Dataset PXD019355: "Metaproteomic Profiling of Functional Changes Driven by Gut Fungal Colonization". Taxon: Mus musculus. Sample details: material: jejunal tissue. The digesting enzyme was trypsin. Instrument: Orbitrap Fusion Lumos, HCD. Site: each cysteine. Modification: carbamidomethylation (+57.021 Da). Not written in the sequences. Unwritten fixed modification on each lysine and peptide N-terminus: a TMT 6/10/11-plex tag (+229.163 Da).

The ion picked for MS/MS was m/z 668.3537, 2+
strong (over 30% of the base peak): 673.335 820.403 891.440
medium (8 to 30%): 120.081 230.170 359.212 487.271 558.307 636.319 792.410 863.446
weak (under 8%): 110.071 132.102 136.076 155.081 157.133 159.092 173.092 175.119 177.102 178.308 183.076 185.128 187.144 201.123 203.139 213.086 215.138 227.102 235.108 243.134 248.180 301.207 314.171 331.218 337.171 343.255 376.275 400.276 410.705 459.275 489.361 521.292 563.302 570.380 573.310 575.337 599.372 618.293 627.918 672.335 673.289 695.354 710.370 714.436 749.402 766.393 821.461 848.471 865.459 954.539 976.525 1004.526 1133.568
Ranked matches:
* EQADFAIEAL - possible, 50%
* EQADFALEAL - possible, 50%
I/L variants: identical fragment masses.
Interpreted peaks, taking the likeliest candidate:
ion	m/z
F immonium	120.081
y1	132.102
y2-H2O	185.128
y2	203.139
internal-IE-CO	215.138
whole tag	230.170
internal-IE	243.134
y3-H2O	314.171
a1	331.218
b1	359.212
a2	459.275
b2	487.271
b3	558.307
b4	673.335
a5	792.410
b5	820.403
a6	863.446
b6	891.440
a7	976.525
b7	1004.526
b8	1133.568